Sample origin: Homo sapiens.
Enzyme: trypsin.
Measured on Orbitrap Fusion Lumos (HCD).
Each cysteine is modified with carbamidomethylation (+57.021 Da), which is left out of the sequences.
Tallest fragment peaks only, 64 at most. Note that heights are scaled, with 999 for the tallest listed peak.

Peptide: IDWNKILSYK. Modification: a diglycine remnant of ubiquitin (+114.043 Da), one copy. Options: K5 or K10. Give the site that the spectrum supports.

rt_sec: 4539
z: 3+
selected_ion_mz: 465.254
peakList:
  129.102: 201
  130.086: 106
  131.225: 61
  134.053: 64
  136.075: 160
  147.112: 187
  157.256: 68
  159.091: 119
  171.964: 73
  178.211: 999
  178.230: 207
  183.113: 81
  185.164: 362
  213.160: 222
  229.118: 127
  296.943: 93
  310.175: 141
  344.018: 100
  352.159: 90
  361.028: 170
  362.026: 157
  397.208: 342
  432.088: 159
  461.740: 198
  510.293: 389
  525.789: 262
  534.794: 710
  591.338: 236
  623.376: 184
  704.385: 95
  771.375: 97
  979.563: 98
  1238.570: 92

IDWNK[GG]ILSYK, with K5 as the site. Putting the modification on K5 matches y1+ at 147.112, y3+ at 397.208 and y4+ at 510.293; putting it on K10 does not.

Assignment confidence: confident, 99%
Fragment matches: 147.112 [y1+ +K], 310.175 [y2+ +Y], 397.208 [y3+ +S], 510.293 [y4+ +L], 623.376 [y5+ +I], 979.563 [y7+ +NK[GG]], 229.118 [b2+ +ID], 771.375 [b5+ +WNK[GG]], 129.102 [y1-H2O+], 130.086 [y1-NH3+], 136.075 [imm(Y)], 159.091 [imm(W)]